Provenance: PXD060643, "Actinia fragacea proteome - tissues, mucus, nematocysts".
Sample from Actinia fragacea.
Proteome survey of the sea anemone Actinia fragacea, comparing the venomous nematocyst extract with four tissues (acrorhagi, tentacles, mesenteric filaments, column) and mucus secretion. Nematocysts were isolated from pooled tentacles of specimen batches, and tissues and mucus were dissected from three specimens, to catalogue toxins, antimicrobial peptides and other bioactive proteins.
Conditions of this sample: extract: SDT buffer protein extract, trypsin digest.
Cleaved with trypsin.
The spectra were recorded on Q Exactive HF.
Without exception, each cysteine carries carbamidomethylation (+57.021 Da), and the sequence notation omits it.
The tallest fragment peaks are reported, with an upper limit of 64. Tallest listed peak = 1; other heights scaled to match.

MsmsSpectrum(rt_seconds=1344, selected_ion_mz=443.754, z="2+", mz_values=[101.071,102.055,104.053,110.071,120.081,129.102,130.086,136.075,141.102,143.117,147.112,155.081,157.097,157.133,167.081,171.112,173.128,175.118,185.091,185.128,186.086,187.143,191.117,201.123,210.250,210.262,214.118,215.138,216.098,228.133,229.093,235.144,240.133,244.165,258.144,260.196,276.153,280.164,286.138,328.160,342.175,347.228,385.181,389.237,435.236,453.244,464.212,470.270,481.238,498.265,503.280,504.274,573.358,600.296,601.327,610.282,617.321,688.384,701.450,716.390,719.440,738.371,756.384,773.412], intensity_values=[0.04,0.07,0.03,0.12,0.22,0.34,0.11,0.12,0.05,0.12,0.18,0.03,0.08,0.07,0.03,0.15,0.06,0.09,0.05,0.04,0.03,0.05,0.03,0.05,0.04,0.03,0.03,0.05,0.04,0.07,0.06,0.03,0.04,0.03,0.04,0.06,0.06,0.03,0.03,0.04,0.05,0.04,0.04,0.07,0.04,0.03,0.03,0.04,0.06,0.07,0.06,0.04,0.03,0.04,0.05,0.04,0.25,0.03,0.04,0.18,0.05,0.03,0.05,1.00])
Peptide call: IGVNNLEK - 99%
Mods: none
Formula: C38H67N11O13
Calculated mass: 885.4920 Da
Matched intensity: 64%
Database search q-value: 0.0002
Source protein: Delta-aminolevulinic acid dehydratase (LOC116296922, A0A6P8HWX5)
Observed mass: 885.493 Da
Assigned peaks: [(147.11, "y1"), (276.15, "y2"), (389.24, "y3"), (503.28, "y4"), (617.32, "y5"), (716.39, "y6"), (773.41, "y7"), (171.11, "b2"), (498.27, "b5"), (129.10, "y1-H2O"), (130.09, "y1-NH3"), (258.14, "y2-H2O"), (600.30, "y5-NH3"), (756.38, "y7-NH3"), (481.24, "b5-NH3"), (143.12, "a2"), (470.27, "a5"), (435.24, "precursor-NH3++"), (157.10, "internal GV"), (214.12, "internal VN"), (228.13, "internal NL"), (229.09, "internal NN"), (328.16, "internal VNN"), (342.18, "internal NNL"), (385.18, "internal GVNN"), (102.06, "immonium E")]